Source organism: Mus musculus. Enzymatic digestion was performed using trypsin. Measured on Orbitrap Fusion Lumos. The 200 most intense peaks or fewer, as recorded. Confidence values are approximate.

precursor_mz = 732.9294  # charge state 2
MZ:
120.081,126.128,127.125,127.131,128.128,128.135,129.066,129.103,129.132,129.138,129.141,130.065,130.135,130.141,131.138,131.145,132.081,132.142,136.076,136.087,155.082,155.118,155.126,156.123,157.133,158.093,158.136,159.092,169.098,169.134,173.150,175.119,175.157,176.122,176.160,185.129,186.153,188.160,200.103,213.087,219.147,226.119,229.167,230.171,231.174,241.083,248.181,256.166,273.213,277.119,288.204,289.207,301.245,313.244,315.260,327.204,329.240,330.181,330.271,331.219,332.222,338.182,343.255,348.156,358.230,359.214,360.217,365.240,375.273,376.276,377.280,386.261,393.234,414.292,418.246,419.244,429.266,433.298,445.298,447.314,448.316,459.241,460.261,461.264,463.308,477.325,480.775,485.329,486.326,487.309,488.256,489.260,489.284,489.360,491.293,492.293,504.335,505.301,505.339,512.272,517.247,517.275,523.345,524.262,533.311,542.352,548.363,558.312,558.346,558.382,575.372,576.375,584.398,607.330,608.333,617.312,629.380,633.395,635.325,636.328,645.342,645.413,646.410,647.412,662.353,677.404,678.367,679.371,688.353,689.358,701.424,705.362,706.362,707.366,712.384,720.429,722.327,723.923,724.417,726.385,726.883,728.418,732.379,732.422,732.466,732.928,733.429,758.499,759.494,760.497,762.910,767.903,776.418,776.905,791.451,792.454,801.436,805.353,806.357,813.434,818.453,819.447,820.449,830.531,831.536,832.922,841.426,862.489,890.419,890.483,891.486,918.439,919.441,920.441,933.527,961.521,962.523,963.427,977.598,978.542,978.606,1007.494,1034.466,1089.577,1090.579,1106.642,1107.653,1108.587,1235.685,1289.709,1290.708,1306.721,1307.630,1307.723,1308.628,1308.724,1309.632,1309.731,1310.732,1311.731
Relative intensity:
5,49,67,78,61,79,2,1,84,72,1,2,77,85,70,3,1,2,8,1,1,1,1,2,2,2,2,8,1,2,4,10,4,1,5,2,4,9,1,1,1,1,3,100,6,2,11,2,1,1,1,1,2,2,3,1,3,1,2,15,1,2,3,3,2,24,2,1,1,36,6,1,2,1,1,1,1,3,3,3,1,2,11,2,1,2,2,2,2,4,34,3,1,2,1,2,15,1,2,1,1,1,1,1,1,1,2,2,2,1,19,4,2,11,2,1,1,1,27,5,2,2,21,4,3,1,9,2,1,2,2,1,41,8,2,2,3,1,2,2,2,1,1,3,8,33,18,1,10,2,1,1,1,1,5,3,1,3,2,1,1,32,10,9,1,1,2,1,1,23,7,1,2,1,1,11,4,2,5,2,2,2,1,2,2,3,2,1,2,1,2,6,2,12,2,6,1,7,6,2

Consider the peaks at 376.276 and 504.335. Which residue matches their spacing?
Spacing 128.059 -> glutamine (Q), residue mass 128.059.

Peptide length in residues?
Number of residues: 9.

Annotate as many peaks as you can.
mz,ion
230.171,intact tag
130.141,reporter ion
129.132,reporter ion
128.135,reporter ion
127.131,reporter ion
130.135,reporter ion
129.138,reporter ion
131.138,reporter ion
127.125,reporter ion
128.128,reporter ion
126.128,reporter ion
706.362,b4
376.276,y1
488.256,b2
732.928,precursor++
819.447,b5
635.325,b3
359.214,b1
890.483,b6
646.410,y4
575.372,y3
733.429,precursor++ 13C
331.219,a1
504.335,y2
961.521,b7
607.330,a3
460.261,a2
759.494,y5
820.449,b5 13C
678.367,a4
830.531,y6
707.366,b4 13C
891.486,b6 13C
231.174,intact tag 13C
377.280,y1 13C
636.328,b3 13C
977.598,y7
791.451,a5
120.081,imm F
487.309,y2-NH3
647.412,y4 13C
962.523,b7 13C
576.375,y3 13C
1106.642,y8
131.145,reporter ion
489.260,b2 13C
792.454,a5 13C
348.156,EFA internal
185.129,AL internal
486.326,y2-H2O
1089.577,b8
608.333,a3 13C
724.417,precursor-NH3++
679.371,a4 13C
132.142,reporter ion 13C
1090.579,b8 13C
461.264,a2 13C
558.346,y3-NH3
360.217,b1 13C
505.339,y2 13C
978.606,y7 13C
157.133,AL-CO internal
256.166,ALA internal
760.497,y5 13C
1107.653,y8 13C
129.141,reporter ion
831.536,y6 13C
862.489,a6
327.204,ALAA internal
277.119,EF internal
801.436,b5-H2O
332.222,a1 13C
617.312,b3-H2O
933.527,a7
629.380,y4-NH3
200.103,AQ internal
688.353,b4-H2O
723.923,precursor-H2O++

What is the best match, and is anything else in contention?
[TMT6plex]-EEFALAAQK[TMT6plex] [almost certain]

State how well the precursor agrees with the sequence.
The calculated m/z comes out at 732.9268, for an error of +3.6 ppm.

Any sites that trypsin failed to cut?
No, none.